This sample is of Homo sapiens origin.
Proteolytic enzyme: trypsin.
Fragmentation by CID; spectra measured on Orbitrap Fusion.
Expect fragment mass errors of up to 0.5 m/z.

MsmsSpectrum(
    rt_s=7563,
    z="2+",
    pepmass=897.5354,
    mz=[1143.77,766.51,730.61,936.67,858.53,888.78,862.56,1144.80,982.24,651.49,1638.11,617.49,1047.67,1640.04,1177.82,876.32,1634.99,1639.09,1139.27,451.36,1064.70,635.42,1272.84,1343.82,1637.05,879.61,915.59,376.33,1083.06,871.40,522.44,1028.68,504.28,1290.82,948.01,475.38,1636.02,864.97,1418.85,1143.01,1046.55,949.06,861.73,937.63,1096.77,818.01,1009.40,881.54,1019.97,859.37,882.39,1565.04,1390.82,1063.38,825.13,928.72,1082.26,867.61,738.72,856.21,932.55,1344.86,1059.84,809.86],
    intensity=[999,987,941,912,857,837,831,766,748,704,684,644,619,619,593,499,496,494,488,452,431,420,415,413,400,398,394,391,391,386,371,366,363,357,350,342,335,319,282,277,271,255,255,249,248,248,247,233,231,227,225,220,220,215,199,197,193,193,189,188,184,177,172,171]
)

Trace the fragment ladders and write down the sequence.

Precursor m/z 897.5354, charge 2+, neutral mass 1793.056 Da.

The y ions, taken from the C-terminus, build up from water plus a proton (19.018):
y1 451.36: +432.34 = K(+304.21)
y2 522.44: +71.08 = A
y3 651.49: +129.05 = E
y4 766.51: +115.02 = D
y5 879.61: +113.10 = L/I
y6 936.67: +57.06 = G
y7 1064.70: +128.03 = Q
y8 1177.82: +113.12 = L/I
y9 1290.82: +113.00 = L/I
y10 1418.85: +128.03 = Q
MH+ minus the last y ion: 375.21 = A with the terminal +304.21

b ladder, starting at 1.007 for a proton, read from the N-terminus:
b1 376.33: +375.32 = A with the terminal +304.21
b2 504.28: +127.95 = Q
b3 617.49: +113.21 = L/I
b4 730.61: +113.12 = L/I
b5 858.53: +127.92 = Q
b6 915.59: +57.06 = G
b7 1028.68: +113.09 = L/I
b8 1143.77: +115.09 = D
b9 1272.84: +129.07 = E
b10 1343.82: +70.98 = A
From the last b ion to the whole peptide (MH+ - H2O): 432.23 = K(+304.21)

The spectrum is assigned to [TMTpro]-AQLLQGLDEAK[TMTpro], calculated mass 1793.054 Da. Caveat: nothing in these steps tells L from I.

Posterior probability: 99%
Ion assignments: 451.36 [y1], 522.44 [y2], 651.49 [y3], 766.51 [y4], 879.61 [y5], 936.67 [y6], 1064.70 [y7], 1177.82 [y8], 1290.82 [y9], 1418.85 [y10], 376.33 [b1], 504.28 [b2], 617.49 [b3], 730.61 [b4], 858.53 [b5], 915.59 [b6], 1028.68 [b7], 1143.77 [b8], 1272.84 [b9], 1343.82 [b10], 888.78 [p-H2O^2+], 859.37 [b5 iso1], 937.63 [y6 iso1], 1144.80 [b8 iso1], 1344.86 [b10 iso1]